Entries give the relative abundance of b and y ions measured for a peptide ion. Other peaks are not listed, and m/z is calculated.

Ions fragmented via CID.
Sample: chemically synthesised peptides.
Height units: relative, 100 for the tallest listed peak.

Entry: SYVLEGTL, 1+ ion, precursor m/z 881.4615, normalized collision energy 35
290.171 2 y(3)
350.171 8 b(3)
419.214 13 y(4)
463.255 10 b(4)
532.298 30 y(5)
592.298 43 b(5)
631.366 24 y(6)
649.319 20 b(6)
750.367 100 b(7)
794.429 2 y(7)

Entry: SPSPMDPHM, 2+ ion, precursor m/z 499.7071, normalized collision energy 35
185.092 7 b(2)
272.124 5 b(3)
287.117 3 y(2)
364.149 4 y(6)++
384.170 100 y(3)
407.665 28 y(7)++
425.182 9 b(8)++
456.191 4 y(8)++
615.244 94 b(6)
630.237 3 y(5)
727.290 21 y(6)
814.322 9 y(7)
849.356 2 b(8)

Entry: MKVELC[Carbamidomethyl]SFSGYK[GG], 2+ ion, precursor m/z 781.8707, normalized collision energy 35
260.143 12 b(2)
261.156 58 y(1)
359.211 15 b(3)
381.188 1 b(6)++
424.219 32 y(2)
424.704 6 b(7)++
481.241 32 y(3)
488.254 16 b(4)
498.238 8 b(8)++
538.247 2 y(8)++
541.754 2 b(9)++
568.273 62 y(4)
570.265 1 b(10)++
601.338 36 b(5)
602.769 8 y(9)++
652.303 7 y(10)++
715.341 27 y(5)
716.350 24 y(11)++
761.368 50 b(6)
802.373 49 y(6)
848.400 23 b(7)
962.404 63 y(7)
995.469 55 b(8)
1075.488 51 y(8)
1082.501 47 b(9)
1139.522 24 b(10)
1204.530 30 y(9)
1302.586 100 b(11)
1303.599 83 y(10)
1431.694 1 y(11)

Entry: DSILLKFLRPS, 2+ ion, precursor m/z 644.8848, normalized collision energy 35
203.066 6 b(2)
316.150 19 b(3)
359.204 11 y(3)
374.229 5 y(6)++
409.245 2 b(7)++
429.234 25 b(4)
430.771 5 y(7)++
472.288 20 y(4)
487.313 19 y(8)++
542.318 10 b(5)
543.855 100 y(9)++
587.371 39 y(10)++
592.364 3 b(10)++
619.356 80 y(5)
670.413 1 b(6)
747.451 73 y(6)
817.482 10 b(7)
860.535 46 y(7)
930.566 7 b(8)
973.619 16 y(8)
1086.703 21 y(9)

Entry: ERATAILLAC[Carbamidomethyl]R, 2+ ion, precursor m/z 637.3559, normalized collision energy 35
286.151 5 b(2)
335.150 1 y(2)
357.188 1 b(3)
406.187 6 y(3)
434.766 1 b(8)++
494.784 3 y(9)++
519.271 8 y(4)
529.273 2 b(5)
572.835 100 y(10)++
632.355 9 y(5)
642.357 2 b(6)
745.439 8 y(6)
755.441 8 b(7)
816.476 6 y(7)
868.525 10 b(8)
917.524 8 y(8)
939.562 8 b(9)
988.561 22 y(9)
1099.593 7 b(10)